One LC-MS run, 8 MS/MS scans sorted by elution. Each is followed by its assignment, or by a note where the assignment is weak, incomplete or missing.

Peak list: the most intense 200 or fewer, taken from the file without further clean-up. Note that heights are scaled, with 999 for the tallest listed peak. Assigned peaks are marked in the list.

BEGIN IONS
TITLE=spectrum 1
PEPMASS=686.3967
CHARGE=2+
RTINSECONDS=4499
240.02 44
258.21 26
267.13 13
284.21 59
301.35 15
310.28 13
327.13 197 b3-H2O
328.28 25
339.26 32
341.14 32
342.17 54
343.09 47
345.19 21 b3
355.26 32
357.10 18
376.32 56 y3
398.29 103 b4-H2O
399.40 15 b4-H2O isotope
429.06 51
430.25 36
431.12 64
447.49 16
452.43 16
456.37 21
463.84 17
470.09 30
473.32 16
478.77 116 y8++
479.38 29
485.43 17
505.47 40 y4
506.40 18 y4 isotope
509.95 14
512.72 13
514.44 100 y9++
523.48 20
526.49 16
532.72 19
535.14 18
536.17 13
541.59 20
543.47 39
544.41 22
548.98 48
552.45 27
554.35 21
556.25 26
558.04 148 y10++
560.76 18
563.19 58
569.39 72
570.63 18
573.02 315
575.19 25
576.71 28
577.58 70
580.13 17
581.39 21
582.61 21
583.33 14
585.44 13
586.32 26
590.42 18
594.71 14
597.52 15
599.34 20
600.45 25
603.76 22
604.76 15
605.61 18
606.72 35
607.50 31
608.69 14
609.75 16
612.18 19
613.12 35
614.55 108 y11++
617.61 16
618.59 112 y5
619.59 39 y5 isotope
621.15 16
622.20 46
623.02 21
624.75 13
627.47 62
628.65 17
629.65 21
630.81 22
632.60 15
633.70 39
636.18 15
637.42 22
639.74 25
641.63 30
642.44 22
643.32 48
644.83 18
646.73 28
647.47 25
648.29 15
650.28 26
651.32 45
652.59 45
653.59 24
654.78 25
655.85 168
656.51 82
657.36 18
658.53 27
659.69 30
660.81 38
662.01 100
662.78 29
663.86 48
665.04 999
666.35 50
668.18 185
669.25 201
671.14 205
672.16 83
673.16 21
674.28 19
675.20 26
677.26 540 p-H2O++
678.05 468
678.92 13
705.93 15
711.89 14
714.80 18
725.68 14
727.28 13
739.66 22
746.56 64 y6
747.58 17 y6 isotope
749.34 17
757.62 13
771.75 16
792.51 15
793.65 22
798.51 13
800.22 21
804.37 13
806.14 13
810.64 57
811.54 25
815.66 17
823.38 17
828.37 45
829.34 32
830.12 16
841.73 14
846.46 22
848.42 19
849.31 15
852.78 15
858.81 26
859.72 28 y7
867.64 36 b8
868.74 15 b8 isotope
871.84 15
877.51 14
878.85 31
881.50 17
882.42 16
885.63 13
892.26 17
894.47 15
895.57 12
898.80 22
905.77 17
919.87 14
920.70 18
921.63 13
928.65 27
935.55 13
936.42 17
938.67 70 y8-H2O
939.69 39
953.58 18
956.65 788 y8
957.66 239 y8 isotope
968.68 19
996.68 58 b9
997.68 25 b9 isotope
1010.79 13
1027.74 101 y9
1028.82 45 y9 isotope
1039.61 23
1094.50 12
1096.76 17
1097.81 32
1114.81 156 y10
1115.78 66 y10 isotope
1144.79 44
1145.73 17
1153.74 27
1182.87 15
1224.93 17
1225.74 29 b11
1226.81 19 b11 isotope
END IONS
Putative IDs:
#1 [Carbamyl]-TISAPLKLETQK | probable, 85%
#2 none of these | unlikely, 15%

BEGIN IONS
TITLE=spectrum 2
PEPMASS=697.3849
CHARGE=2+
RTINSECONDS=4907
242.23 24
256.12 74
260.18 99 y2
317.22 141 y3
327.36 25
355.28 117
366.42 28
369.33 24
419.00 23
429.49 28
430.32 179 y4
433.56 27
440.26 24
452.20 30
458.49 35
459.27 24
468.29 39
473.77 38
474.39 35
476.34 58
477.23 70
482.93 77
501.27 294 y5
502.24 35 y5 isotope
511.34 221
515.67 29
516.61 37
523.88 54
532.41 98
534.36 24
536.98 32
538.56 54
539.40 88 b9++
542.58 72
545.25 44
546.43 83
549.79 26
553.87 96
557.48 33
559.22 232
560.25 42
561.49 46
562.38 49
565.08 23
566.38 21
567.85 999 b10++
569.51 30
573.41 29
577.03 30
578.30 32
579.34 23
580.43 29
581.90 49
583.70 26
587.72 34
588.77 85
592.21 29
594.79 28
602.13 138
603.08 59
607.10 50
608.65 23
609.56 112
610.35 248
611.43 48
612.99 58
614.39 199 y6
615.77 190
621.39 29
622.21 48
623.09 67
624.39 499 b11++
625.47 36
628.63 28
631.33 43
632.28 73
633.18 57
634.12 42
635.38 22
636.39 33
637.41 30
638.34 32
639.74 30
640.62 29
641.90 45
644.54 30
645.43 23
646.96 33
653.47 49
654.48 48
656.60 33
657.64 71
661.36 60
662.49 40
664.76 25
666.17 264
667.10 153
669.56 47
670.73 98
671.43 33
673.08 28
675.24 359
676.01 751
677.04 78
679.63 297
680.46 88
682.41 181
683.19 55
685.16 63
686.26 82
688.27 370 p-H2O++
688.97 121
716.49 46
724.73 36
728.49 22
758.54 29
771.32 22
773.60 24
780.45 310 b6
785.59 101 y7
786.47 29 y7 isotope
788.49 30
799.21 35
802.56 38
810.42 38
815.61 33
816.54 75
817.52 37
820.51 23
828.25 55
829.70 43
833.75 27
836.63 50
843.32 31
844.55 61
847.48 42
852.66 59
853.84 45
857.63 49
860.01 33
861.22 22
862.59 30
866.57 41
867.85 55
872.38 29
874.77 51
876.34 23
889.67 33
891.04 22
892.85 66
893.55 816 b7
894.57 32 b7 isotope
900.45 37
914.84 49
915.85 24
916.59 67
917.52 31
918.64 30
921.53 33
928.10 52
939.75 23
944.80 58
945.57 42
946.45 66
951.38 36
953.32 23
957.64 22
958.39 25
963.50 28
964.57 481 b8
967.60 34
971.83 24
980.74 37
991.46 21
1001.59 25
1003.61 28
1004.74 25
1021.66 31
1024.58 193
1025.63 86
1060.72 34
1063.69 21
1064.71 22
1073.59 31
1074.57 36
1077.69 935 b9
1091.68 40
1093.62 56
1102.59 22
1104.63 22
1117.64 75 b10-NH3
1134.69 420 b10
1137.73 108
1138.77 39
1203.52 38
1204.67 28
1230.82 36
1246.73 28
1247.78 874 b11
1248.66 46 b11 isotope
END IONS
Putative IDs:
#1 MSRYAK[Carbamyl]IALGIQ | probable, 90%

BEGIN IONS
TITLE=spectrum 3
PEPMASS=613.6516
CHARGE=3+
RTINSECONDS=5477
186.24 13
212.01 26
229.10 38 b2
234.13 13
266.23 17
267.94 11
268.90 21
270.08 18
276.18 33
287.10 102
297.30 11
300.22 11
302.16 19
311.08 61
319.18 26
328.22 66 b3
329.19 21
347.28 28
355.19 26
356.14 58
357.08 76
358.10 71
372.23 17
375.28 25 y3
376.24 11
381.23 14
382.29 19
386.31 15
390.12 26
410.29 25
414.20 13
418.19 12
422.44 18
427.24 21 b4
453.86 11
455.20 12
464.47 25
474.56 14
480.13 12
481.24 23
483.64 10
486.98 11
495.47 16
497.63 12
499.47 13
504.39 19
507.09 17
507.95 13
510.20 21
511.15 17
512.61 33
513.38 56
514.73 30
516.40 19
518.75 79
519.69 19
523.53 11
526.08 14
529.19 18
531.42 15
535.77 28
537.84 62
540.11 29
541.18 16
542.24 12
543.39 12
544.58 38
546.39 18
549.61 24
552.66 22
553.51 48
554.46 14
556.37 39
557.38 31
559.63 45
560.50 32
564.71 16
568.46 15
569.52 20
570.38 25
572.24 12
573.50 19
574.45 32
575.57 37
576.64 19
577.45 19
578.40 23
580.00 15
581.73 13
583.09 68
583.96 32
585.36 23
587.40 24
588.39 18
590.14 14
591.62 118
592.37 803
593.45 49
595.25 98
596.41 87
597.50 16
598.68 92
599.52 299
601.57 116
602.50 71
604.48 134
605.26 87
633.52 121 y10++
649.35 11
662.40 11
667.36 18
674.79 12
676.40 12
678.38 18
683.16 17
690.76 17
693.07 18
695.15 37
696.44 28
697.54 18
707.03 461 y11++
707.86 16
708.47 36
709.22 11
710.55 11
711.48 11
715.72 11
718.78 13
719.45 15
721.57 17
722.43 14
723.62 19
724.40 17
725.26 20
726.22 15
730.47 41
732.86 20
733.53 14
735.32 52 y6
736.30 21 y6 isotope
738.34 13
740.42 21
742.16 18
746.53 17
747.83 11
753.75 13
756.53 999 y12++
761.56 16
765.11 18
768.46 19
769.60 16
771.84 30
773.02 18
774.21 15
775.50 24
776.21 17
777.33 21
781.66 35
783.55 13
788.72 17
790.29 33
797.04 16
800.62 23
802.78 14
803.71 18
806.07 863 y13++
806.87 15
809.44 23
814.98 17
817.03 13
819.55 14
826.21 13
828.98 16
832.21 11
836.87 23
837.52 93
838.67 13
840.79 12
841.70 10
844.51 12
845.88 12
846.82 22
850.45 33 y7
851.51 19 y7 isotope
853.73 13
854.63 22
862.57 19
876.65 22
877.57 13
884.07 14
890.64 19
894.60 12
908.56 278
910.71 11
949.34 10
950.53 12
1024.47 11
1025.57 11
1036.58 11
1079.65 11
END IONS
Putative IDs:
#1 [Carbamyl]-GKVVFC[Carbamidomethyl]RVDFNVPMK | likely, 70%
#2 GK[Carbamyl]VVFC[Carbamidomethyl]RVDFNVPMK | unlikely, 15%
#3 none of these | unlikely, 15%

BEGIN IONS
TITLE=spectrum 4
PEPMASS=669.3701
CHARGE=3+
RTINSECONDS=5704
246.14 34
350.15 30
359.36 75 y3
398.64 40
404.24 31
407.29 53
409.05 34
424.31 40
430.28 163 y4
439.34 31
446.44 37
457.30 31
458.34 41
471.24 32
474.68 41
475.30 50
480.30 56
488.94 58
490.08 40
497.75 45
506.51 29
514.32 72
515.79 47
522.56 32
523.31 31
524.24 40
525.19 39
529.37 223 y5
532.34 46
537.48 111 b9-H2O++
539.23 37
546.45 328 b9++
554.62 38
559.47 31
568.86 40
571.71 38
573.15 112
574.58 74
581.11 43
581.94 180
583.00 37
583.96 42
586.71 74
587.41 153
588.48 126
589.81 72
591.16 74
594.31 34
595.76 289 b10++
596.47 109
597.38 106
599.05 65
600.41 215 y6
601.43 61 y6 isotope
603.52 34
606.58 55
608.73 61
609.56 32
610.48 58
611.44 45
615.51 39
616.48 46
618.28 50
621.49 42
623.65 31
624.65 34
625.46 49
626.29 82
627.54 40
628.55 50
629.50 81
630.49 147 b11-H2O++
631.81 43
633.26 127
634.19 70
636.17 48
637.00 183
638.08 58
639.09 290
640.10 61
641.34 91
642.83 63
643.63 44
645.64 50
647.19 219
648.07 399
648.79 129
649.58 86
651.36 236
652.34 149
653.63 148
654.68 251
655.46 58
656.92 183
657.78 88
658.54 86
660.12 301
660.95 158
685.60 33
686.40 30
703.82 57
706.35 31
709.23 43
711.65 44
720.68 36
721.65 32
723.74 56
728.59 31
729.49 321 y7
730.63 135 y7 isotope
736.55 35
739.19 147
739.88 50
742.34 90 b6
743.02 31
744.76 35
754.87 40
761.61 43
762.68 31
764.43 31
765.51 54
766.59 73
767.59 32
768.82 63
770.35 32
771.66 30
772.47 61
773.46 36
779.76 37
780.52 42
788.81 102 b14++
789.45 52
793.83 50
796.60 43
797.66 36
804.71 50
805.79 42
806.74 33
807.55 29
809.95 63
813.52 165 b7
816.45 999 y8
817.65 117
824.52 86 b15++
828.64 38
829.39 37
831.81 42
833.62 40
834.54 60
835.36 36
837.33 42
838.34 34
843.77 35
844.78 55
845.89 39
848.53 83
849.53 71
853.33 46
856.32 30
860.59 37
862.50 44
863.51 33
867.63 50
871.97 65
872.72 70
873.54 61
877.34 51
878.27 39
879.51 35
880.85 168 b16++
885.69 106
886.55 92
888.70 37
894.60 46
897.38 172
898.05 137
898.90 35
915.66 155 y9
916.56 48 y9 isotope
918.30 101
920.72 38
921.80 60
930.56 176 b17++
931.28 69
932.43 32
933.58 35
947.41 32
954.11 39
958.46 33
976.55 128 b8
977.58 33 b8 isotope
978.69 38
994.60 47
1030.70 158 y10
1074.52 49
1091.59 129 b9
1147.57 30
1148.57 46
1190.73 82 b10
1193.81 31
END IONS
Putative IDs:
#1 LVDRSK[Carbamyl]AYDVSEAVALVK | possible, 60%
#2 [Carbamyl]-LVDRSKAYDVSEAVALVK | unlikely, 30%
#3 none of these | unlikely, 10%

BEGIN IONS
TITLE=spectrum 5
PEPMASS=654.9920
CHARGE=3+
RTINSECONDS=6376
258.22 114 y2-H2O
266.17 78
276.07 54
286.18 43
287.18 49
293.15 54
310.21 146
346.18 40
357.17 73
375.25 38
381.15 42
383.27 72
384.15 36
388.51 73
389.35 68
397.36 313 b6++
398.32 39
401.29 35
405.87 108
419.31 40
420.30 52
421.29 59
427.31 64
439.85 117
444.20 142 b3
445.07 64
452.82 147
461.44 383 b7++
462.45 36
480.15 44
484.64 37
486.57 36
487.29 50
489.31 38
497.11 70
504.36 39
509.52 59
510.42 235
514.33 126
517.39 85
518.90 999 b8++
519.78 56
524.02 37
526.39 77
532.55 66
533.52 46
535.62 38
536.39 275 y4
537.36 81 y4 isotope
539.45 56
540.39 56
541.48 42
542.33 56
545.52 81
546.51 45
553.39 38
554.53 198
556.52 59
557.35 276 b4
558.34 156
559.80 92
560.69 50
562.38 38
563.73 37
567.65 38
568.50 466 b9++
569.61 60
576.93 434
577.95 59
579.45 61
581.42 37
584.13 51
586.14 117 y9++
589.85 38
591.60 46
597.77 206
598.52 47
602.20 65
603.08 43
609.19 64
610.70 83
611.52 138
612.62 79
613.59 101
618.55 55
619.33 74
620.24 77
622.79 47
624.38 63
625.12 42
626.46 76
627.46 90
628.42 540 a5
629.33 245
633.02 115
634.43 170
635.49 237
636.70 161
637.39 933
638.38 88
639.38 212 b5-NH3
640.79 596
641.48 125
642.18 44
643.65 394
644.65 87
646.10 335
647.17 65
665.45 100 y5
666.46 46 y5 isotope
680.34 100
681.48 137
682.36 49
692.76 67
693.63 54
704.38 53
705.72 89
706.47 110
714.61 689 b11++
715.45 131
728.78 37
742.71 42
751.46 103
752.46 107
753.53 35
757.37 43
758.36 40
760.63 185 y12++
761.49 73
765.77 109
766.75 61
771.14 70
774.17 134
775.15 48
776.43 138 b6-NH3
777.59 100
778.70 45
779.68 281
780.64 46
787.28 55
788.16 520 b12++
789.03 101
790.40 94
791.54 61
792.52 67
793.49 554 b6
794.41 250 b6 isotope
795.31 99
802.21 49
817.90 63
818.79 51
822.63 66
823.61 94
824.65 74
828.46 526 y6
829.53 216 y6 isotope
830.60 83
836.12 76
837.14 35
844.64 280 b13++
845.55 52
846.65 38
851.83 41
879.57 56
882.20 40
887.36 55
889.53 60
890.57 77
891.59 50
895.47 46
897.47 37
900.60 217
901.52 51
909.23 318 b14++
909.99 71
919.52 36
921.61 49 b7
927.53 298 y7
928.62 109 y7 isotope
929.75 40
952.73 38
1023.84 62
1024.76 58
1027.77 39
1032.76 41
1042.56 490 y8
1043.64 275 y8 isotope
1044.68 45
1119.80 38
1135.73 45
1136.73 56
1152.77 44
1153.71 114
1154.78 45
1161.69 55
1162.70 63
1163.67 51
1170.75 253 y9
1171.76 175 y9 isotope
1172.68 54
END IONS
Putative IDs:
#1 [Carbamyl]-ERDLVHQDVYEFLEK | likely, 70%
#2 none of these | unlikely, 30%

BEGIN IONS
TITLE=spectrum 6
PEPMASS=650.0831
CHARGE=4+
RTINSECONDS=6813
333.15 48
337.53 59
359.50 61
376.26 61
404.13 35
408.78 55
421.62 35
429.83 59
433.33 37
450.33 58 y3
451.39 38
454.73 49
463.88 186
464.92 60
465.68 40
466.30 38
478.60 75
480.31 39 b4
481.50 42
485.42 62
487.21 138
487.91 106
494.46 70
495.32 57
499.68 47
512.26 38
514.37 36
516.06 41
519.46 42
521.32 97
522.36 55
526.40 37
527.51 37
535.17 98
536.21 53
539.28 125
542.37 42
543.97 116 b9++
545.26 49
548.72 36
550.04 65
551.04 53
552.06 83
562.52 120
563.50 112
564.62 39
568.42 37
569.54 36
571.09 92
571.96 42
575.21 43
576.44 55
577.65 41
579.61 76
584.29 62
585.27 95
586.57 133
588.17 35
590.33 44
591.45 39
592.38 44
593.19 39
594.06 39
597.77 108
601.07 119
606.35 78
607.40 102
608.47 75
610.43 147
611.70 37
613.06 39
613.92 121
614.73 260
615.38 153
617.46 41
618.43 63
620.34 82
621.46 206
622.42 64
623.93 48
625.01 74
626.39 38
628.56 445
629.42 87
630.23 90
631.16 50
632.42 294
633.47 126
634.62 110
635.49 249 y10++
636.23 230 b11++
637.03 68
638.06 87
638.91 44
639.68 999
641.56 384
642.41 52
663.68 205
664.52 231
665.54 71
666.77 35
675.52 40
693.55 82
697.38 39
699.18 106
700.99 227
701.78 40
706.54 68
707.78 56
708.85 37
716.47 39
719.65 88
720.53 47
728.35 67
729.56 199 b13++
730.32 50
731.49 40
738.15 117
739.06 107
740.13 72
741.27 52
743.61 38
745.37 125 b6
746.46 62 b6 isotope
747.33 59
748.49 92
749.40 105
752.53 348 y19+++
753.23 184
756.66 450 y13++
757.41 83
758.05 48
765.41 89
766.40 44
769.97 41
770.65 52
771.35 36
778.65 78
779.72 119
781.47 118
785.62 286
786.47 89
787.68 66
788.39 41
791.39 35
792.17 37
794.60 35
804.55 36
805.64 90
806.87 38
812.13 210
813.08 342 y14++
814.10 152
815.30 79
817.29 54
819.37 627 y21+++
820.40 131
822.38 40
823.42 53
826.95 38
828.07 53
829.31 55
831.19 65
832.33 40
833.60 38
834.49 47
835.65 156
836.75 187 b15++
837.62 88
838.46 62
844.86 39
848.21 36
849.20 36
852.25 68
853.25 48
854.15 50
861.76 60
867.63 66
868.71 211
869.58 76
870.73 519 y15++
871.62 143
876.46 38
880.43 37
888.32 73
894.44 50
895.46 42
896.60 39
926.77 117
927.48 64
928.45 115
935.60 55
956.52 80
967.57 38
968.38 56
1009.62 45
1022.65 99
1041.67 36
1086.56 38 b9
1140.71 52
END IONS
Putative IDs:
#1 [Carbamyl]-VTVHQHLDIGQGEVDFDTIFRK | likely, 65%
#2 none of these | unlikely, 35%

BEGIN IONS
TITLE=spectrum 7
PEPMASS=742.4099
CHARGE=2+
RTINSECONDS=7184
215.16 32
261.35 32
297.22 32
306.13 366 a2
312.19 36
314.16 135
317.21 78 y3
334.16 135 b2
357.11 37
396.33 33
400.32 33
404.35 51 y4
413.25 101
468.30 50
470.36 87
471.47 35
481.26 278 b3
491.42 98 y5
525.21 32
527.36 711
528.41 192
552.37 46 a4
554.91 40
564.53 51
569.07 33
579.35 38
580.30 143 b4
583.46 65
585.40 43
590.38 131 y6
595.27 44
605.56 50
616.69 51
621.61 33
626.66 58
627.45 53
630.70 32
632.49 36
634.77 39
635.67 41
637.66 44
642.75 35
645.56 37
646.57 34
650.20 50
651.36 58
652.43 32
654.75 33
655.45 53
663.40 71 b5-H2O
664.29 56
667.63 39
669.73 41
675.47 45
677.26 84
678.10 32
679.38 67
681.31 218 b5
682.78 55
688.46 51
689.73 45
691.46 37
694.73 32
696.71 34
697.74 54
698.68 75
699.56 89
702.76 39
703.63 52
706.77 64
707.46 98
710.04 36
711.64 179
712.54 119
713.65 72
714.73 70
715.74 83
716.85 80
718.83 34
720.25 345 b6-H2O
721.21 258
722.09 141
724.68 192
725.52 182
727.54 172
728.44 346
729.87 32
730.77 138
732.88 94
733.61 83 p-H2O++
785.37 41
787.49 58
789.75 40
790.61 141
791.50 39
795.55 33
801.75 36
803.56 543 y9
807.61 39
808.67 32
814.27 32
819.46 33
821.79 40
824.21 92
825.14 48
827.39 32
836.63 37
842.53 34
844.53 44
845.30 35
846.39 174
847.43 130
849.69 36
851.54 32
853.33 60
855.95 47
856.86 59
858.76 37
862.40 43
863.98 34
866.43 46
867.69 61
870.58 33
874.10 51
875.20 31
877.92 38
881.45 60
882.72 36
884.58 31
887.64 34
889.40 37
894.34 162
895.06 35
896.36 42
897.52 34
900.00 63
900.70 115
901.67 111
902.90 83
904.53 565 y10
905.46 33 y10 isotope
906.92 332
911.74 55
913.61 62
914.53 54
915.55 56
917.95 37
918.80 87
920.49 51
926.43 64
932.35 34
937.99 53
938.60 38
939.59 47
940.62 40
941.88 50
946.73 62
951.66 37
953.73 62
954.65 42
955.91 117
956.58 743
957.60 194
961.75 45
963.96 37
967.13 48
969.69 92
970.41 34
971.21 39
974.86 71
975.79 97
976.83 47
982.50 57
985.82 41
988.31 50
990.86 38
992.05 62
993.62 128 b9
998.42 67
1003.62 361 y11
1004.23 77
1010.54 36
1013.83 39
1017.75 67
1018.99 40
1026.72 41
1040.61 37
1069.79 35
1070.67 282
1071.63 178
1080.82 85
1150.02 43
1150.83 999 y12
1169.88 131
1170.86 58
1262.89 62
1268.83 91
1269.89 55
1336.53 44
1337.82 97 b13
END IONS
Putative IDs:
#1 [Carbamidomethyl]-YIFVTGGVVSSLGK | likely, 70%
#2 none of these | unlikely, 30%

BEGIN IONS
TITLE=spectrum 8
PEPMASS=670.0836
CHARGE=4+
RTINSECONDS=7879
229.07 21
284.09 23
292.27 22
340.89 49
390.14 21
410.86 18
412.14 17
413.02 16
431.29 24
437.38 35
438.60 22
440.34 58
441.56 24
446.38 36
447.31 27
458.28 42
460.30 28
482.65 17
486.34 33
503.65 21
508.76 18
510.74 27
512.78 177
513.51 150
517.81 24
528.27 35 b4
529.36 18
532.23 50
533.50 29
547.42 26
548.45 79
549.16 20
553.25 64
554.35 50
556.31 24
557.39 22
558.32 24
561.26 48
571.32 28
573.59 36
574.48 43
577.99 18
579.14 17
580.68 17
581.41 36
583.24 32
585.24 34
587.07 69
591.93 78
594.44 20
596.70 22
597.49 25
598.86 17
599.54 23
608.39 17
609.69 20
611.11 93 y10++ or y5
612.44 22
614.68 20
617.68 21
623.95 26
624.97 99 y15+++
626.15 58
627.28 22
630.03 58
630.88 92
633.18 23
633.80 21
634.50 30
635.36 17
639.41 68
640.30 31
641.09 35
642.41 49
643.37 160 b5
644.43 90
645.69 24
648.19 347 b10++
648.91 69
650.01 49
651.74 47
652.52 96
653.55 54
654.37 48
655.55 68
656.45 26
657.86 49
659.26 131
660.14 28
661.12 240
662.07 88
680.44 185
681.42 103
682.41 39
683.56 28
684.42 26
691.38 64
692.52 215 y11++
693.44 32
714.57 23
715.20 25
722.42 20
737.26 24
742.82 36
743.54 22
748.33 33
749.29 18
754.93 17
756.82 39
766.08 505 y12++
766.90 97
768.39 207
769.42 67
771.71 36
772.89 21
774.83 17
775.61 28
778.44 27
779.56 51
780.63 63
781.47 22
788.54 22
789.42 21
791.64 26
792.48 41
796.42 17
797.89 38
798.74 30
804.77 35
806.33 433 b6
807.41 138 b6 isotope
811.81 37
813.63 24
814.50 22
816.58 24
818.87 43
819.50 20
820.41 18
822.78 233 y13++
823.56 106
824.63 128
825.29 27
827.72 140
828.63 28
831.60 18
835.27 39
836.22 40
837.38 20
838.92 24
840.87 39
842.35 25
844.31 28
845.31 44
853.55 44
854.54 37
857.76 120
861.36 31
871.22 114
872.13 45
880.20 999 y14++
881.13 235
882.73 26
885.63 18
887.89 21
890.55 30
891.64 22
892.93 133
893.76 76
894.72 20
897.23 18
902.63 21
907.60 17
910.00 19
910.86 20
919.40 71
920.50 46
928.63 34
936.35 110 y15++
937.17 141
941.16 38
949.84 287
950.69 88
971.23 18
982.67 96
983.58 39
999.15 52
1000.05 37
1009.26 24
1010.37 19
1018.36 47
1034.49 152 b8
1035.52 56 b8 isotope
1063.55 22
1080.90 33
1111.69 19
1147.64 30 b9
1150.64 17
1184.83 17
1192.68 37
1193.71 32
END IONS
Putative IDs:
#1 [Carbamyl]-RLNTDYIDLFYIHFPDEHTPK | likely, 70%
#2 none of these | unlikely, 30%

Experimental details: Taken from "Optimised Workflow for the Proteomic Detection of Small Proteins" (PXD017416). The sample comes from Bacillus subtilis subsp. subtilis str. 168. Sample details: strain: 168 trp+; material: cells; extract: Lys-C digest; method: LTQ Orbitrap Elite, CID. Fragmentation used: CID. Fragments were measured at unit resolution, so match them within 0.5 m/z.